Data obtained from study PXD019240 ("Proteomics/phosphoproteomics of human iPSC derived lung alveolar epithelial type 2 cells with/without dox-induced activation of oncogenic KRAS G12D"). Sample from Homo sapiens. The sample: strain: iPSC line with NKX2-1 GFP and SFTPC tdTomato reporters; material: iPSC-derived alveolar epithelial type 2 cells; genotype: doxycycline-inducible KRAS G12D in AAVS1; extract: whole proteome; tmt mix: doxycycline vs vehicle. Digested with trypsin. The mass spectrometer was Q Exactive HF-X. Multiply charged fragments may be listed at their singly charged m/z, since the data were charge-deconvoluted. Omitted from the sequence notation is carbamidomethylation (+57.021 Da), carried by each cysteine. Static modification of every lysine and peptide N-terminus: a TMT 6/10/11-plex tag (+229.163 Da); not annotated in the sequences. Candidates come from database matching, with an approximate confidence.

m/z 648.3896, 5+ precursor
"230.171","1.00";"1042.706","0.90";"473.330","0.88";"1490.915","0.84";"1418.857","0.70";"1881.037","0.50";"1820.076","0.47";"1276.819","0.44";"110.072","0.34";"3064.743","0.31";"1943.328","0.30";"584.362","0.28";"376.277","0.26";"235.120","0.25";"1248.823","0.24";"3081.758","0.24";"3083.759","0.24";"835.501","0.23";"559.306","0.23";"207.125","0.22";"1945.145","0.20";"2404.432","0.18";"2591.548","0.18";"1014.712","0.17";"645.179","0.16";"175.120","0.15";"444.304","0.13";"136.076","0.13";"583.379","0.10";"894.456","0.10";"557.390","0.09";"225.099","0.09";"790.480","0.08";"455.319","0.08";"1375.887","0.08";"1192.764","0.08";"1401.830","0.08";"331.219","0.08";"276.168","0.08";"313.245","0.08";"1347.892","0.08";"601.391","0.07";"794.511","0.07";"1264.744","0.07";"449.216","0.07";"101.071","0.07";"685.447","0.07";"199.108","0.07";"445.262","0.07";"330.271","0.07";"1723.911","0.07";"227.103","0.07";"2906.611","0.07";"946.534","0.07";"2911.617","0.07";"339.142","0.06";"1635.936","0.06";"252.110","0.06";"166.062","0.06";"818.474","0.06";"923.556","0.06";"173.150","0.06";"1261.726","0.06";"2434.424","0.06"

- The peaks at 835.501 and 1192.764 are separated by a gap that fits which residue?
  With a residue mass of 357.258, lysine (K) with a TMT 6/10/11-plex tag matches the gap of 357.263.

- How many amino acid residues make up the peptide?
  The peptide has 20 residues.

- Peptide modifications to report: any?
  No reportable modification.

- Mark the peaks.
    376.28 y(1)
  473.33 y(2)
  601.39 y(3)
  835.50 y(5)
  1192.76 y(6)
  1418.86 y(8)
  331.22 b(1)
  444.30 b(2)
  557.39 b(3)
  685.45 b(4)
  1042.71 b(5)
  1276.82 b(7)
  1375.89 b(8)
  1490.92 b(9)
  1820.08 b(12)
  455.32 y(2)-H2O
  583.38 y(3)-H2O
  584.36 y(3)-NH3
  818.47 y(5)-NH3
  1401.83 y(8)-NH3
  1014.71 a(5)
  1248.82 a(7)
  1347.89 a(8)
  199.11 int(PE-CO)
  207.13 int(PH-CO)
  227.10 int(PE)
  235.12 int(PH)
  449.22 int(PHVD)
  946.53 int(PEKPHQ)
  101.07 imm(Q)
  110.07 imm(H)
  230.17 whole tag

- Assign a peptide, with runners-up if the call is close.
  TLLQKPHVDITDPEKPHQPK
Probability correct: 99%